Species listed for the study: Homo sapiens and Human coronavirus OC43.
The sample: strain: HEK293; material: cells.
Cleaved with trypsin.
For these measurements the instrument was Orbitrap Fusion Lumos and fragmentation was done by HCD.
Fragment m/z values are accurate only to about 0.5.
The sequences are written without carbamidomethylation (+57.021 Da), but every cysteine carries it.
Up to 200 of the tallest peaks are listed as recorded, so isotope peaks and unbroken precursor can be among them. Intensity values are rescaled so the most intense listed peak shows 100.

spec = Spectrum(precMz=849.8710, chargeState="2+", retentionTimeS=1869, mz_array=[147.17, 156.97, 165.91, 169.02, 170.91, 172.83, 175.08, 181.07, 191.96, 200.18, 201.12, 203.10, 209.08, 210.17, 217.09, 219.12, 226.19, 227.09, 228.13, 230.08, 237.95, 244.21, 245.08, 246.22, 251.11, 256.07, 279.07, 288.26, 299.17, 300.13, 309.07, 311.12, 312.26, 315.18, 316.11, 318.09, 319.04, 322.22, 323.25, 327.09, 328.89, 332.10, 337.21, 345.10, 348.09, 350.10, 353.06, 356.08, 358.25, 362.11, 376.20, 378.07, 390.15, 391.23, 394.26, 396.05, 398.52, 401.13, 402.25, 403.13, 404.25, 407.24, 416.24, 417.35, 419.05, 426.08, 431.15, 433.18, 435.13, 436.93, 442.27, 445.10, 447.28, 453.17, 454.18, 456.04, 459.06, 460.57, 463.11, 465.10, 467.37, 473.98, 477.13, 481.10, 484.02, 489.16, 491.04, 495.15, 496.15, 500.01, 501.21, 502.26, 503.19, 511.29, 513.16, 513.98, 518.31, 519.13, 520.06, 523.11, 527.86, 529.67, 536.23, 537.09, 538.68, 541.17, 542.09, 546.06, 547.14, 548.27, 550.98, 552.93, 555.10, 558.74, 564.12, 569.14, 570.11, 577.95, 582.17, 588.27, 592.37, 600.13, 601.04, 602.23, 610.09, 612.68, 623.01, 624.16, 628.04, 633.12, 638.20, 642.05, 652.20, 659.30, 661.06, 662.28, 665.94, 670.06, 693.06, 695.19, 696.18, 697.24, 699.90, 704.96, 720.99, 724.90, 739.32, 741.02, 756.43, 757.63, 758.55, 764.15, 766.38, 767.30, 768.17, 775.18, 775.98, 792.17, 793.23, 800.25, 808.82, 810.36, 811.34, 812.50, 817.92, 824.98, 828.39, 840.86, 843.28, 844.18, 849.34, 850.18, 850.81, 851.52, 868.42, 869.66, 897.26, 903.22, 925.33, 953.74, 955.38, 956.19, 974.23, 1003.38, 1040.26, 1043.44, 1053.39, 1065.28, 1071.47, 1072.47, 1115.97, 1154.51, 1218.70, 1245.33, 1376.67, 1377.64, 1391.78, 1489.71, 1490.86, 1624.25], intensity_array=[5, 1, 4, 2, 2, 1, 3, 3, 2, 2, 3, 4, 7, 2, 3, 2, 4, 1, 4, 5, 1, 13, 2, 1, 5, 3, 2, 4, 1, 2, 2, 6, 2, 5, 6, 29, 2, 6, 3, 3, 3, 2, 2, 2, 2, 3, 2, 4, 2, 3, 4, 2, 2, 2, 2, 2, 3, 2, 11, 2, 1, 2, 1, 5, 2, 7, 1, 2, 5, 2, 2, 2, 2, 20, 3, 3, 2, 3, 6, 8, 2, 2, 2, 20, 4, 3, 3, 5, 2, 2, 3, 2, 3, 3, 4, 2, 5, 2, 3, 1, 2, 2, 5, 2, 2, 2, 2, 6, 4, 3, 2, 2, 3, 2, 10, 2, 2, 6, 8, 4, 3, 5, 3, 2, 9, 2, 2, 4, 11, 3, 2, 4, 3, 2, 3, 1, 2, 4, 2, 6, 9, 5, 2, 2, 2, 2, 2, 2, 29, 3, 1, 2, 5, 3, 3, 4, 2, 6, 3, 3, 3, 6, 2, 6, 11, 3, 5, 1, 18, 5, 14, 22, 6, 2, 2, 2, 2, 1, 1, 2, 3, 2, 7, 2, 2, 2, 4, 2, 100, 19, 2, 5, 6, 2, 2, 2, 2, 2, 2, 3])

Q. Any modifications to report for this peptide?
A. Modified: yes (oxidation on M5).

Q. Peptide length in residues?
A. The peptide has 16 residues.

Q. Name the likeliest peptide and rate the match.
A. SDDYM[+15.9949]PMSPASVSAPK
Assignment confidence: very strong
Other candidates: -

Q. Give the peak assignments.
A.
y11+	1071.47
b3+	318.09
y8+	756.43
b4+	481.10
a4+	453.17
y11+ isotope	1072.47
y9+	843.28
y2+	244.21
b5+	628.04
y4+	402.25
b5-H2O+ or y12++	610.09
y12+	1218.70
b4-H2O+	463.11
a5+	600.13
y3+	315.18
y9+ isotope	844.18
y1+	147.17
y6+	588.27
b2+	203.10
y8+ isotope	757.63
a2+	175.08
y5+	501.21
y4+ isotope	403.13

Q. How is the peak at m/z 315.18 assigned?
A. That's y3+ at m/z 315.18, in other words the last 3 residues (APK), charge 1+.